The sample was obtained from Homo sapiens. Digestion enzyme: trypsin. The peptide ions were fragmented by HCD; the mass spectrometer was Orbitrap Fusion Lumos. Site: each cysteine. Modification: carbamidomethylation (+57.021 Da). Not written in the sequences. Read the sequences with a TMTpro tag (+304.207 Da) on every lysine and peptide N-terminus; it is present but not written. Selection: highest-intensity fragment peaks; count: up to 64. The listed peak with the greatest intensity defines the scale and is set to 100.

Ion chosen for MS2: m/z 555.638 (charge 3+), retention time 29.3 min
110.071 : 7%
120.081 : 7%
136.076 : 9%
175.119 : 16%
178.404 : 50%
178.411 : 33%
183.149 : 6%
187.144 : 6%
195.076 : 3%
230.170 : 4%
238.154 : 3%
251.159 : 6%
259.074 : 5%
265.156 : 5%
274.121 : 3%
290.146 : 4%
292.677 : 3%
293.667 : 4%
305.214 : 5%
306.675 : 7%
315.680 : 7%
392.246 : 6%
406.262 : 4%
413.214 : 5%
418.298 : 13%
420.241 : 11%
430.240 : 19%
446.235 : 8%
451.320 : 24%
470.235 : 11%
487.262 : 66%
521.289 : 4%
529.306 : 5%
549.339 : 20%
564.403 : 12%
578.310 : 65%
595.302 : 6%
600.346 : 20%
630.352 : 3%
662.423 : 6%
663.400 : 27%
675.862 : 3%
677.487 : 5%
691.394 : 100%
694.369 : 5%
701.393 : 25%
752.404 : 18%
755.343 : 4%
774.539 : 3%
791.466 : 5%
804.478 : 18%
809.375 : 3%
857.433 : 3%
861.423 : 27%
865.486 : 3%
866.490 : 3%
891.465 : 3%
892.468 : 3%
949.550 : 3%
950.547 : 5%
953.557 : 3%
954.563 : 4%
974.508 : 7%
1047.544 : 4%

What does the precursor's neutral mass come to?
Neutral mass: 1663.892 Da; formula: (m/z − 1.00728) × 3.

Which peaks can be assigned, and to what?
175.12 (y1); 274.12 (internal IC); 305.21 (cleaved tag); 392.25 (a1); 413.21 (y4-NH3); 420.24 (b1); 430.24 (y4); 470.24 (y5-NH3); 487.26 (y5); 521.29 (b2); 578.31 (b3); 600.35 (y6); 663.40 (a4); 691.39 (b4); 701.39 (y7); 804.48 (b5); 861.42 (y8); 974.51 (y9); 1047.54 (b7-H2O)

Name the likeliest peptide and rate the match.
N(deam)TGIICTIGPASR - 0.99

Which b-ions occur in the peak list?
b1, b2, b3, b4 and b5.

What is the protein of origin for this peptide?
Pyruvate kinase PKM (PKM, P14618), residues 44 to 56.

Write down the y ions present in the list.
y1, y4, y5, y6, y7, y8 and y9.

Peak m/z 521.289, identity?
The ion b2 accounts for m/z 521.289: the first 2 residues (NT), charge 1+.